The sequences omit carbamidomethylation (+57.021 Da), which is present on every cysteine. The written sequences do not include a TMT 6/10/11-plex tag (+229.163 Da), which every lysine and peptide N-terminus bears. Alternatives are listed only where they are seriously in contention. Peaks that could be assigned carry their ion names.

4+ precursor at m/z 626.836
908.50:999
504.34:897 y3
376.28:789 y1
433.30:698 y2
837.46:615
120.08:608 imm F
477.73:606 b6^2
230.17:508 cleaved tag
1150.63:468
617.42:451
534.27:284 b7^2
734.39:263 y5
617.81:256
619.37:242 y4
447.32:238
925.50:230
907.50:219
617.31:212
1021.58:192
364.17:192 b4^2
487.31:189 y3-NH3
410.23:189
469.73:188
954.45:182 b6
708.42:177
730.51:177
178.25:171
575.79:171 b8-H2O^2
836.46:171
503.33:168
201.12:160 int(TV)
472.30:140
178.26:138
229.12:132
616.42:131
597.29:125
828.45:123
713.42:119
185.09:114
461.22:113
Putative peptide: DH[+15.9949]DNLNITTVAALFDDAGK
Confidence in the match: very low, 30%
Observed mass: 2503.315 Da

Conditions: Sample source (organism): Desulfitobacterium hafniense DCB-2. Experimental condition: strain: DCB-2; material: cells; extract: OFF-Gel peptide fraction; fraction: 01. Protease for the digest: trypsin. Instrument: Orbitrap Fusion Lumos (fragmentation by HCD).